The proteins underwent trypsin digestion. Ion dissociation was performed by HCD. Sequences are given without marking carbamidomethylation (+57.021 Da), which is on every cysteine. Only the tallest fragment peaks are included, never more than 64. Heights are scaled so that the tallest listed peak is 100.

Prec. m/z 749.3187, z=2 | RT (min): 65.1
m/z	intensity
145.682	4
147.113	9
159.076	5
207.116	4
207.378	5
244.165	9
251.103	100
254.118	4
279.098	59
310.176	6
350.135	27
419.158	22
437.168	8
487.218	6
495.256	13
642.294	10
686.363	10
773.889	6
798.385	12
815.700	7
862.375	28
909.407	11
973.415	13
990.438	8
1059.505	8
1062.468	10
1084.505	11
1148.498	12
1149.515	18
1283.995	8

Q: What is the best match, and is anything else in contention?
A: DYASAQGYM(ox)GQYK [very high]

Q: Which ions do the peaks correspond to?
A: y1 at 147.113 | internal-AS at 159.076 | a2 at 251.103 | b2 at 279.098 | y2 at 310.176 | b3 at 350.135 | b4-H2O at 419.158 | b4 at 437.168 | y4 at 495.256 | y5 at 642.294 | y7 at 862.375 | y8-NH3 at 973.415 | y8 at 990.438 | y10-CH4SO at 1084.505 | y10 at 1148.498

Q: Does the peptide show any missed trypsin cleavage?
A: The peptide contains none.

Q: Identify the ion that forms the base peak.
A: m/z 251.103 represents a2, namely the first 2 residues (DY), charge 1+, minus CO.